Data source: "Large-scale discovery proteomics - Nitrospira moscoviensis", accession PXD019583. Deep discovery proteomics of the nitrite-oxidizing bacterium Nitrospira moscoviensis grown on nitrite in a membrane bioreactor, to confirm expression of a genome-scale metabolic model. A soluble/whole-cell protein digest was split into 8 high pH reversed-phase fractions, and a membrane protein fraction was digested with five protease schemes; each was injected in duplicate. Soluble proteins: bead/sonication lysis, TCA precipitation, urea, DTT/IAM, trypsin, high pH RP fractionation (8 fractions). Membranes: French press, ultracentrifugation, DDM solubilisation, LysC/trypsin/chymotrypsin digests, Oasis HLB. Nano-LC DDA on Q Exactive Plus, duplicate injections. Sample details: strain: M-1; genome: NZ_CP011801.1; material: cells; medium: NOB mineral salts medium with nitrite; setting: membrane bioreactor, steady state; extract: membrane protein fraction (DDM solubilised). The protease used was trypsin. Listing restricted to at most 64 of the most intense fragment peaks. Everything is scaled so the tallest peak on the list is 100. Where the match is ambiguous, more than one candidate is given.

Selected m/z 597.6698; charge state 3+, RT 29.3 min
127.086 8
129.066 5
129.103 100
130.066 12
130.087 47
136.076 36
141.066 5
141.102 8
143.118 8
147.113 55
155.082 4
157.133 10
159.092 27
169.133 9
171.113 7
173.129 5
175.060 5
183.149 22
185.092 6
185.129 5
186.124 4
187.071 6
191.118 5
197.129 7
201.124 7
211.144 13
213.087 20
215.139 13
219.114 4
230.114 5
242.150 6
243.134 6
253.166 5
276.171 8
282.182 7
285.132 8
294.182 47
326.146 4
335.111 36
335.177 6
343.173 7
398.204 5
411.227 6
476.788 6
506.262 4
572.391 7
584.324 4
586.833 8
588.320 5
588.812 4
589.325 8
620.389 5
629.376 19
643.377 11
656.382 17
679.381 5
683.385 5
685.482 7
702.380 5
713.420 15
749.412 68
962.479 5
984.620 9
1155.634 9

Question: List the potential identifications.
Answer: ADRIGGLLRYGIPDFK (confidence 0.99)

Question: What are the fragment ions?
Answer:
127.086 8 ?
129.066 5 ?
129.103 100 y1-H2O
130.066 12 ?
130.087 47 y1-NH3
136.076 36 imm(Y)
141.066 5 ?
141.102 8 ?
143.118 8 ?
147.113 55 y1
155.082 4 ?
157.133 10 ?
159.092 27 ?
169.133 9 ?
171.113 7 ?
173.129 5 ?
175.060 5 ?
183.149 22 ?
185.092 6 ?
185.129 5 ?
186.124 4 ?
187.071 6 b2
191.118 5 ?
197.129 7 ?
201.124 7 ?
211.144 13 ?
213.087 20 ?
215.139 13 ?
219.114 4 ?
230.114 5 ?
242.150 6 ?
243.134 6 ?
253.166 5 ?
276.171 8 y2-H2O
282.182 7 ?
285.132 8 ?
294.182 47 y2
326.146 4 b3-NH3
335.111 36 ?
335.177 6 ?
343.173 7 b3
398.204 5 ?
411.227 6 ?
476.788 6 b9^2
506.262 4 y4
572.391 7 ?
584.324 4 ?
586.833 8 b11^2
588.320 5 ?
588.812 4 ?
589.325 8 ?
620.389 5 ?
629.376 19 ?
643.377 11 b12^2
656.382 17 ?
679.381 5 ?
683.385 5 b7
685.482 7 ?
702.380 5 ?
713.420 15 ?
749.412 68 b14^2
962.479 5 ?
984.620 9 ?
1155.634 9 b11-NH3